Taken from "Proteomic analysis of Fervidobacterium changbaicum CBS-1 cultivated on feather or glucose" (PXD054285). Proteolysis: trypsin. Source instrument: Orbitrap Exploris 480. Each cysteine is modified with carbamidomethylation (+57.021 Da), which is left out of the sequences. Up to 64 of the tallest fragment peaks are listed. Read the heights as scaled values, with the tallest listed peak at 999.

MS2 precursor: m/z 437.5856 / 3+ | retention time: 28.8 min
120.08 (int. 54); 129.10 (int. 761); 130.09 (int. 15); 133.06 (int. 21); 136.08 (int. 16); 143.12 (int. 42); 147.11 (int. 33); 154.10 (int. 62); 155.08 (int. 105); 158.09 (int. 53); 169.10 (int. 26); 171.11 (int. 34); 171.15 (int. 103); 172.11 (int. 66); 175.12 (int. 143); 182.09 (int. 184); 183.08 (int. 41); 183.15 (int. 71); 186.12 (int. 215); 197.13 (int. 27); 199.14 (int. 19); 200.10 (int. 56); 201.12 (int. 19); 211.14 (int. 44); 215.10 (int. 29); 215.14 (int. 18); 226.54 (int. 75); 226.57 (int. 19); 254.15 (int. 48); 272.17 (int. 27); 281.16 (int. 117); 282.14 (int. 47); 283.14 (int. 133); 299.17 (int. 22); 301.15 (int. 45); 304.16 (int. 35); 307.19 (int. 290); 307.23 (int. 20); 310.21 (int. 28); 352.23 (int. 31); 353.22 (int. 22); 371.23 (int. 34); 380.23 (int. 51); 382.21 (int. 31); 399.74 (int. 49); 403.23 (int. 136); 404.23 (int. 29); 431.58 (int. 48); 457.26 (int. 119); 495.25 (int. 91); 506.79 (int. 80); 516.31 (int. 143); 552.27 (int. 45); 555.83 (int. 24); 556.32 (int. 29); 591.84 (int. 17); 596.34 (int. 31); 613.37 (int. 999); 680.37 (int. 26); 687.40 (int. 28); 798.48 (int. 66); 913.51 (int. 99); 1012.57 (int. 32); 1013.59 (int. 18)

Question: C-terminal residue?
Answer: Arginine [R].

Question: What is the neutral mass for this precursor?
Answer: That works out to 1309.735 Da: (m/z − 1.00728) × 3.

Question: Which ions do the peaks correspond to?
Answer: 143.12: int. AV-CO, 158.09: y1-NH3, 171.11: int. AV, 171.15: int. VV-CO, 172.11: a2, 175.12: y1, 182.09: b2-H2O, 183.08: b2-NH3, 183.15: int. PL-CO, 186.12: int. GK, 199.14: int. VV, 200.10: b2, 211.14: int. PL, 215.10: int. VD, 281.16: b3-H2O, 299.17: b3, 301.15: int. DGK, 304.16: y2, 307.19: y5++, 310.21: int. PLV, 371.23: y6++, 380.23: b4-H2O, 399.74: y7++, 403.23: y3, 431.58: parent-H2O+++, 457.26: y8++, 495.25: b5-H2O, 506.79: y9++, 516.31: y4, 556.32: y10++, 591.84: y11++, 596.34: y5-NH3, 613.37: y5, 680.37: b7-H2O, 798.48: y7, 913.51: y8, 1012.57: y9

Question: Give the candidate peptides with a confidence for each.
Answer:
* QAVVDGKPLVER (0.99)

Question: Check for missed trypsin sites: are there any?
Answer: No, none.

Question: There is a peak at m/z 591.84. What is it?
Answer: m/z: 591.84 | Ion: y11++ | Description: the last 11 residues (AVVDGKPLVER), charge 2+